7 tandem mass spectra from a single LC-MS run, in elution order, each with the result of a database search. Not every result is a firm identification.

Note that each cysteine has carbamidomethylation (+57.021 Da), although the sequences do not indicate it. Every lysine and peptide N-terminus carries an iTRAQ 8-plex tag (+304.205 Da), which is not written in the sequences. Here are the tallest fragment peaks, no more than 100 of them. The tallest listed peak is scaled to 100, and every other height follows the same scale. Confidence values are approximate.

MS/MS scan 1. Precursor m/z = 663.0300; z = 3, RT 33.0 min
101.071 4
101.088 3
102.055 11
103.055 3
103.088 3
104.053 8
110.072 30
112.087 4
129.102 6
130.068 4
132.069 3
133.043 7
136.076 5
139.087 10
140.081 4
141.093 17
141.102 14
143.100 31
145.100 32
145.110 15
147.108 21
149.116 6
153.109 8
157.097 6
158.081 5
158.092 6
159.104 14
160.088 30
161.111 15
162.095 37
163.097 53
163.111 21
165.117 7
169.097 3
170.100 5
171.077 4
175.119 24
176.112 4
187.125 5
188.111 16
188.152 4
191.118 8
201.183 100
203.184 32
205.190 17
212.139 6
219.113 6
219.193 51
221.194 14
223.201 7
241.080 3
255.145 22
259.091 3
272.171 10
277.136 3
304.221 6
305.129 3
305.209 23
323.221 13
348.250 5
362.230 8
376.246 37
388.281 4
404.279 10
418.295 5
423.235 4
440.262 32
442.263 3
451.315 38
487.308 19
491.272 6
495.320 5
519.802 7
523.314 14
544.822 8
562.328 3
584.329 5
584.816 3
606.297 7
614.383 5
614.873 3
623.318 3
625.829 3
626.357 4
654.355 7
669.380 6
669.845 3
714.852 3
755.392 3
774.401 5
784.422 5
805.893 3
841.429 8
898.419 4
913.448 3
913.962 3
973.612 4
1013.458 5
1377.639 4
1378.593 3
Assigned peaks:
* 376.246 = b1
* 440.262 = y4
* 175.119 = y1
* 255.145 = y2-NH3
* 487.308 = y6^2
* 523.314 = b2
* 102.055 = E immonium
* 272.171 = y2
* 104.053 = M immonium
* 544.822 = y7^2
* 654.355 = b3
* 158.092 = y1-NH3
* 495.320 = a2
* 348.250 = a1
* 1013.458 = b6
* 973.612 = y6
* 423.235 = y4-NH3
* 898.419 = b5
* 626.357 = a3
* 112.087 = R-NH3 immonium
Suggested sequence: AFMEDN(deam)TKPAPR with an M+1 precursor [favoured]; or AFMEDNTKPAPR with an M+2 precursor [outside chance]
A deamidated peptide is hard to tell from a heavier isotope of the unmodified one.
Measured neutral mass: 1986.068 Da (M+1 peak)

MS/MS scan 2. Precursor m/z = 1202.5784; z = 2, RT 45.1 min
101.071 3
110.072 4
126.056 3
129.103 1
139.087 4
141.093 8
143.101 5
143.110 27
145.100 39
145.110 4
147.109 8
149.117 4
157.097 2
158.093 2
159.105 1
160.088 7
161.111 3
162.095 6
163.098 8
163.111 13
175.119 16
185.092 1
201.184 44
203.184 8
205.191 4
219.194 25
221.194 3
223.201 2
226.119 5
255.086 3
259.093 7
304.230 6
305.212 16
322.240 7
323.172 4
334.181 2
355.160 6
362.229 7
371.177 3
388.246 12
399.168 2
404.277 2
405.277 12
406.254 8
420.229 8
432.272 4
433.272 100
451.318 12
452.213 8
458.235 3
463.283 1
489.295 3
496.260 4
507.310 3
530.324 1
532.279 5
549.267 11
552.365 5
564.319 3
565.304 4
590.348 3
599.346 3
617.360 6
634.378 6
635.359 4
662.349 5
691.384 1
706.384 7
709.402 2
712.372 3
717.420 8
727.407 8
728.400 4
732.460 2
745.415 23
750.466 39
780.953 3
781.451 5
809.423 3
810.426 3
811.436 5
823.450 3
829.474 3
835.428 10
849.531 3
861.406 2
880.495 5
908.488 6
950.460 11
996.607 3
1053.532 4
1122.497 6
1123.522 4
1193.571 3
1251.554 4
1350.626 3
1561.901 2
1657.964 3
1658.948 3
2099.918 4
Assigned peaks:
* 305.212 = tag ion
* 175.119 = y1
* 950.460 = y8
* 835.428 = y7
* 406.254 = b1
* 706.384 = y6
* 1122.497 = y10
* 1251.554 = y11
* 1053.532 = b7
* 635.359 = y5
* 823.450 = b5
* 564.319 = y4
* 1350.626 = y12
* 489.295 = b2-H2O
* 1193.571 = prec-NH3^2
* 590.348 = b3-H2O
* 507.310 = b2
* 158.093 = y1-NH3
* 709.402 = b4
* 691.384 = b4-H2O
Suggested sequence: TTTTNTQ(deam)VEGDDEAAFLER with an M+1 precursor [favoured]; or TTTTNTQVEGDDEAAFLER with an M+2 precursor [outside chance]
A deamidated peptide is hard to tell from a heavier isotope of the unmodified one.
Measured neutral mass: 2403.142 Da (M+1 peak)

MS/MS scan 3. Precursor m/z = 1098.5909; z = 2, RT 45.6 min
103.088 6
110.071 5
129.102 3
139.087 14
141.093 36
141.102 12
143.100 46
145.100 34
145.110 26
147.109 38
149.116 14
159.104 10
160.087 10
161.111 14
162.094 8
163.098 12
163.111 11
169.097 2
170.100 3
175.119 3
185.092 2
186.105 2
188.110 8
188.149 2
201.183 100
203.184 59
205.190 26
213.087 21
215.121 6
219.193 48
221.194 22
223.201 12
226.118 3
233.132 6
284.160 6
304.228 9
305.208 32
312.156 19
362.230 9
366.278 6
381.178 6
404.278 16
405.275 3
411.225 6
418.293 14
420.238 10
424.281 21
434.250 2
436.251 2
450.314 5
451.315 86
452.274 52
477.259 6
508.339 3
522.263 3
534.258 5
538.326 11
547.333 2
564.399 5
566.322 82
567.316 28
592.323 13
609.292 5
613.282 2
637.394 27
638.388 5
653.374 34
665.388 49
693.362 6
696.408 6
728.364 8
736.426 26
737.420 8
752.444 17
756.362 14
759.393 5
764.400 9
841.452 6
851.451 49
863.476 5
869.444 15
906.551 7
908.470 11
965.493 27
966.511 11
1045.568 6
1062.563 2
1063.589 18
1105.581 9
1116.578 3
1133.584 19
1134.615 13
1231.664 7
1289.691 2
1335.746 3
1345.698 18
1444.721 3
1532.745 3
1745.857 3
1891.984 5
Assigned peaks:
* 451.315 = y1
* 566.322 = b2
* 452.274 = b1
* 665.388 = b3
* 851.451 = b5
* 653.374 = y3
* 305.208 = tag ion
* 637.394 = a3
* 965.493 = b7
* 736.426 = b4
* 424.281 = a1
* 312.156 = internal-PDV
* 1133.584 = b9
* 1063.589 = y7
* 752.444 = y4
* 1134.615 = y8
* 538.326 = a2
* 908.470 = b6
* 1105.581 = a9
* 1231.664 = y9
* 1045.568 = y7-H2O
* 1444.721 = b12
* 1745.857 = b15
* 226.118 = internal-GPA
* 613.282 = internal-PDVVSD
Suggested sequence: FNVAN(deam)GGPAPDVVSDK [secure]
Mass error: -0.5 ppm | Explained intensity: 40% | Bond coverage: 12 of 15 | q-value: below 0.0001 | Measured neutral mass: 2195.167 Da

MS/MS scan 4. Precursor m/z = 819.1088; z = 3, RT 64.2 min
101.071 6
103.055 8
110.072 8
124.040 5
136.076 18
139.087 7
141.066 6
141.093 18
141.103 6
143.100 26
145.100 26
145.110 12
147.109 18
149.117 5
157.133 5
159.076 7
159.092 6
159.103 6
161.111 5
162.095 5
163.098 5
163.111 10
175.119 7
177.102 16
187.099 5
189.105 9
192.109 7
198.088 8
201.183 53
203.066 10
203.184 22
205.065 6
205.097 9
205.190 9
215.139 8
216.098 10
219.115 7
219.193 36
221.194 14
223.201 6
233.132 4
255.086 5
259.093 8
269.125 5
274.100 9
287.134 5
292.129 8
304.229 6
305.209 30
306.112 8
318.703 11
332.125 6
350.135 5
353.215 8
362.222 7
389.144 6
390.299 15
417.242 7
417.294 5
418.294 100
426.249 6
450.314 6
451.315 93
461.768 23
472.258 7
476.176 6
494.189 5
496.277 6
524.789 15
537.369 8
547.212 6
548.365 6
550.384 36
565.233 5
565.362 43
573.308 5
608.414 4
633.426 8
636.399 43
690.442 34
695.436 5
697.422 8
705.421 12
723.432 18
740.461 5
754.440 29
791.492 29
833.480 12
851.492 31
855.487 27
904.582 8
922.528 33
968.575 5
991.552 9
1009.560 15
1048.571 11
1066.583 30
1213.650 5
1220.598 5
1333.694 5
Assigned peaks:
* 418.294 = b1
* 451.315 = y1
* 636.399 = b3
* 565.362 = b2
* 550.384 = y2
* 690.442 = y4-CH4SO
* 922.528 = b6
* 851.492 = b5
* 1066.583 = b8
* 305.209 = tag ion
* 791.492 = y5-CH4SO
* 754.440 = y4
* 855.487 = y5
* 723.432 = b4
* 177.102 = internal-GF-CO
* 1009.560 = b7
* 390.299 = a1
* 705.421 = b4-H2O
* 833.480 = b5-H2O
* 1048.571 = b8-H2O
* 203.066 = internal-SD
* 216.098 = internal-SQ
* 205.097 = internal-GF
* 991.552 = b7-H2O
* 274.100 = internal-SDA
* 697.422 = y3
* 633.426 = y3-CH4SO
* 292.129 = internal-SGF
* 215.139 = internal-LT
* 306.112 = internal-TGM(ox)
* 537.369 = a2
* 198.088 = internal-SQ-H2O
* 159.076 = internal-AS
* 101.071 = Q immonium
* 141.066 = internal-AS-H2O
* 332.125 = internal-FSD-H2O
* 205.065 = internal-GM(ox)
* 350.135 = internal-FSD
* 695.436 = a4
* 287.134 = internal-ASQ
* 968.575 = y6
* 1213.650 = b9
* 269.125 = internal-ASQ-H2O
Suggested sequence: IFASQASGFSDALTGM(ox)VK with an M+1 precursor [secure]
Explained intensity: 59% | Bond coverage: 15 of 17 | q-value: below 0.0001 | Measured neutral mass: 2454.305 Da (M+1 peak)

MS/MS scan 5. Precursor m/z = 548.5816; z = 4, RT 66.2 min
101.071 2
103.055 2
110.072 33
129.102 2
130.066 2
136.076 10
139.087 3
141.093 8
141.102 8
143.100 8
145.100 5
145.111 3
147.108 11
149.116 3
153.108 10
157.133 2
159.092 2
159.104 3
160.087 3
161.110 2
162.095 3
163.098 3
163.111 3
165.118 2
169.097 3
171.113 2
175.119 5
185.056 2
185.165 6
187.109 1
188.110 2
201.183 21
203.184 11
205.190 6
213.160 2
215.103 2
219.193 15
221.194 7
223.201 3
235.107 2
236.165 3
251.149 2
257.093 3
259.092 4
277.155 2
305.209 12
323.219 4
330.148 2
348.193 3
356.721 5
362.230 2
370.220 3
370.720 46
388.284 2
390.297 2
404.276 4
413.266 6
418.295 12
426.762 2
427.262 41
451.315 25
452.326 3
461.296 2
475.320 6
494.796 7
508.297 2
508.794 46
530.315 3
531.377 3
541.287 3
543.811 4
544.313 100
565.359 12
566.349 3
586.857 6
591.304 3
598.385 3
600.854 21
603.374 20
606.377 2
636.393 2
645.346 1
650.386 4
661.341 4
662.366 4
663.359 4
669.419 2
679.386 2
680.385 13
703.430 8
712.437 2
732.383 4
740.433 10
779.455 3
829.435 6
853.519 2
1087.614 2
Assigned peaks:
* 544.313 = b7^2
* 370.720 = b4^2
* 508.794 = b6^2
* 427.262 = b5^2
* 110.072 = H immonium
* 451.315 = y1
* 600.854 = b8^2
* 603.374 = b3
* 680.385 = y3
* 565.359 = y2
* 305.209 = tag ion
* 740.433 = b4
* 136.076 = Y immonium
* 185.165 = internal-LV-CO
* 475.320 = b2
* 663.359 = y3-NH3
* 650.386 = b9^2
* 779.455 = y4
* 348.193 = internal-LYA
* 530.315 = y11^3
* 213.160 = internal-LV
* 362.230 = b1
* 853.519 = b5
* 251.149 = internal-HL
* 1087.614 = b7
* 712.437 = a4
* 277.155 = internal-LY
* 101.071 = Q immonium
* 235.107 = internal-YA
* 215.103 = internal-VN(deam)
* 187.109 = internal-VN(deam)-CO
Suggested sequence: GLQHLYALVLVN(deam)NK [probable]; or GLQHLYALVLVNN(deam)K [outside chance]
Same sequence; the site is what is uncertain.
Mass error: -0.6 ppm | Explained intensity: 60% | Bond coverage: 13 of 13 | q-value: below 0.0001 | Measured neutral mass: 2190.297 Da

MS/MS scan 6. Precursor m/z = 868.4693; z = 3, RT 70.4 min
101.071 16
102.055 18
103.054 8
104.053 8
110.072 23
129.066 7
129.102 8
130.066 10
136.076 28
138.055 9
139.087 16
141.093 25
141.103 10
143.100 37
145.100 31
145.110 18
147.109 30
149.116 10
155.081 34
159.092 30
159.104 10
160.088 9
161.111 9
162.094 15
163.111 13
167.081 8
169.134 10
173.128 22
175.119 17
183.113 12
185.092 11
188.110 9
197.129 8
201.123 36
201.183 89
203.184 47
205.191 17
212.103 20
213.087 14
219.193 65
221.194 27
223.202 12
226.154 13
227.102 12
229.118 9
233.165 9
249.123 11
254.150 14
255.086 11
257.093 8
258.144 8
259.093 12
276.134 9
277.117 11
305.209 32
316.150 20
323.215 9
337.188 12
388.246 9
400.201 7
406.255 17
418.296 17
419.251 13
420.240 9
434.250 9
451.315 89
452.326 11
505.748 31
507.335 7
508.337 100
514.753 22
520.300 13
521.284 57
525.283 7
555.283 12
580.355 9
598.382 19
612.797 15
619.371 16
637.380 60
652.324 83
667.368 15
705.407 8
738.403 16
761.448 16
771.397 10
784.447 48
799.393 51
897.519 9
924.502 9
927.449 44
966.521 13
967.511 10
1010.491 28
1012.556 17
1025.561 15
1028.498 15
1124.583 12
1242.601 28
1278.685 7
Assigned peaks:
* 451.315 = y1
* 305.209 = tag ion
* 136.076 = Y immonium
* 598.382 = y2
* 102.055 = E immonium
* 738.403 = b4
* 761.448 = y3
* 667.368 = b3
* 1025.561 = y5
* 966.521 = b6
* 419.251 = b1
* 520.300 = b2
* 1124.583 = b8
* 924.502 = y4
* 1278.685 = y8
Suggested sequence: NTFAEVTGLSPGVTYYFK with an M+1 precursor [probable]
Explained intensity: 15% | Bond coverage: 12 of 17 | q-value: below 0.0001 | Measured neutral mass: 2602.386 Da (M+1 peak)

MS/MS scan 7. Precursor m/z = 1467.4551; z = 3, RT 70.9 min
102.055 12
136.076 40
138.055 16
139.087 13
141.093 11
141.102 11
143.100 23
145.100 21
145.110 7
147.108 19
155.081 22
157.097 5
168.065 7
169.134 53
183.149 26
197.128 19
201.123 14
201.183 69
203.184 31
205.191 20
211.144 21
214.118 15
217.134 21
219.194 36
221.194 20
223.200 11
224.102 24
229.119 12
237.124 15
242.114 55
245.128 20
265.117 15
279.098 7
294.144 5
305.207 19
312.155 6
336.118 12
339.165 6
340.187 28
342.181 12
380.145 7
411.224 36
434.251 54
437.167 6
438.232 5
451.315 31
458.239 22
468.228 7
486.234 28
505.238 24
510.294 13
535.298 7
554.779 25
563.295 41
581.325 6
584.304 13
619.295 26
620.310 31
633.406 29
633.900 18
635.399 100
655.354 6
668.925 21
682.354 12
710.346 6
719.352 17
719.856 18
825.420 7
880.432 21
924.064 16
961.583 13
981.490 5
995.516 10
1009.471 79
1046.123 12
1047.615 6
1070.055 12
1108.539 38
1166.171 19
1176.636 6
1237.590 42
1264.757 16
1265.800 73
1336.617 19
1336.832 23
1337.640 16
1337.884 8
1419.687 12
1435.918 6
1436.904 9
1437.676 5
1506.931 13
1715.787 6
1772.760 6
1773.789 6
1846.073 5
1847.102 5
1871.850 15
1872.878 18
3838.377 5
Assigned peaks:
* 635.399 = y3
* 1009.471 = b6
* 1265.800 = y6
* 242.114 = internal-PGS
* 434.251 = b1
* 1237.590 = b8
* 563.295 = b2
* 136.076 = Y immonium
* 1108.539 = b7
* 411.224 = internal-PLEA
* 620.310 = b3
* 451.315 = y1
* 633.406 = y6^2
* 486.234 = internal-PGSPF
* 340.187 = internal-PLE
* 224.102 = internal-PGS-H2O
* 1336.832 = y7
* 880.432 = b5
* 668.925 = y7^2
* 1166.171 = y17^2
* 1871.850 = b14
* 1506.931 = y9
* 584.304 = internal-PFPLE
* 102.055 = E immonium
* 1419.687 = b10-H2O
* 342.181 = internal-PFP
* 336.118 = internal-YDG
* 380.145 = internal-TYD
* 535.298 = a2
* 339.165 = internal-PGSP
* 437.167 = internal-TYDG
* 1435.918 = y8
* 1715.787 = b12
* 581.325 = internal-PLEAVA
* 438.232 = internal-PVPGS
* 1437.676 = b10
Suggested sequence: EEGPYEVEVTYDGVPVPGSPFPLEAVAPTKPSK with an M+2 precursor [secure]
Explained intensity: 49% | Bond coverage: 17 of 32 | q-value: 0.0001 | Measured neutral mass: 4399.343 Da (M+2 peak)

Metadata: Derived from Homo sapiens. Experimental condition: material: uterosacral ligament connective tissue. Protease: trypsin. The measurements were made on Q Exactive.